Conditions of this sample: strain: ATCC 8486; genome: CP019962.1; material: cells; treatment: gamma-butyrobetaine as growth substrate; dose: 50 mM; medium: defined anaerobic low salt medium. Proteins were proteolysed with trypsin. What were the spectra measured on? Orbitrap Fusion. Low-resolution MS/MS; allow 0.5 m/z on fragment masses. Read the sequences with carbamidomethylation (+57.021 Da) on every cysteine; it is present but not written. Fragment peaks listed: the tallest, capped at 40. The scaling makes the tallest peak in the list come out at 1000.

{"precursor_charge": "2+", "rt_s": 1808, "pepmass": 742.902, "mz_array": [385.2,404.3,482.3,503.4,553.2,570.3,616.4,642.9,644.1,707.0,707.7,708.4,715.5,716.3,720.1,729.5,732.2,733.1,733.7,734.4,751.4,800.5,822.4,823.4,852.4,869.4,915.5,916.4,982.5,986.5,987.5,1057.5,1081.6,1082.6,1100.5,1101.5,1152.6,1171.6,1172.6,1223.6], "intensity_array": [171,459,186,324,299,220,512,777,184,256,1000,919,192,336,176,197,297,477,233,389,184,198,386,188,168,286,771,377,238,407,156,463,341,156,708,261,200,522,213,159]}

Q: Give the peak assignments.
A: {"404.3": "y4", "503.4": "y5", "616.4": "y6", "729.5": "y7", "800.5": "y8", "915.5": "y9", "986.5": "y10", "1100.5": "y11", "1171.6": "y12", "642.9": "y13^2", "385.2": "b4", "570.3": "b6", "869.4": "b9", "982.5": "b10", "1081.6": "b11", "1152.6": "b12", "1223.6": "b13", "482.3": "b5-NH3", "553.2": "b6-NH3", "852.4": "b9-NH3", "733.7": "prec-H2O^2", "916.4": "y9 isotope", "987.5": "y10 isotope", "1101.5": "y11 isotope", "1172.6": "y12 isotope"}

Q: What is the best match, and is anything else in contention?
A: AEIANADAIIVAADK (99%)

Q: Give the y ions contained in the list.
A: y4, y5, y6, y7, y8, y9, y10, y11, y12 and y13.